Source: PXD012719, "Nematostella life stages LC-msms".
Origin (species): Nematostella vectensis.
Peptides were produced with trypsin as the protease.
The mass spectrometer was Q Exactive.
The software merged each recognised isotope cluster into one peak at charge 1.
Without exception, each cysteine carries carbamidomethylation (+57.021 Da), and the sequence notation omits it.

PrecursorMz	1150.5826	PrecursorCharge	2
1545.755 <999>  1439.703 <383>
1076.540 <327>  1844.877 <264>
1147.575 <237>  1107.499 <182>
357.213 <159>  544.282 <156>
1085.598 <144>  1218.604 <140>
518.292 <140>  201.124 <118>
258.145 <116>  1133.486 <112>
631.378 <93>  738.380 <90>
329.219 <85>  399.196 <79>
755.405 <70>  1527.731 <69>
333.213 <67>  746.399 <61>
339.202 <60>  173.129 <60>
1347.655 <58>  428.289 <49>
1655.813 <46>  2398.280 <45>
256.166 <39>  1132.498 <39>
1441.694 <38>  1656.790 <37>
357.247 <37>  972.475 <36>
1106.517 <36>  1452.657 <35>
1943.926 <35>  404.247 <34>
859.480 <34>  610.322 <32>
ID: TVGVVGNQPTEAAGCLDINASVK, probability 99%
Mods: only the fixed ones
Formula: C96H162N28O35S
Calculated mass: 2299.1478 Da
Error: +1.2 ppm
Matched intensity: 74%
From protein: Propionyl-CoA carboxylase beta chain, mitochondrial (NEMVEDRAFT_v1g188859, A7SED5)
Residues: 359-381
Organism: Nematostella vectensis
Neutral mass: 2299.151 Da
Annotation:
y3: 333.213
y4: 404.247
y5: 518.292
y6: 631.378
y7: 746.399
y8: 859.480
y10: 1076.540
y11: 1147.575
y12: 1218.604
y13: 1347.655
y15: 1545.755
y18: 1844.877
y19: 1943.926
y19(2+): 972.475
b2: 201.124
b3: 258.145
b4: 357.213
b8: 755.405
y15-H2O: 1527.731
y16-H2O: 1655.813
y16-NH3: 1656.790
b4-H2O: 339.202
b7-NH3: 610.322
b8-NH3: 738.380
a2: 173.129
a4: 329.219
internal-VGV: 256.166
internal-VGNQ: 399.196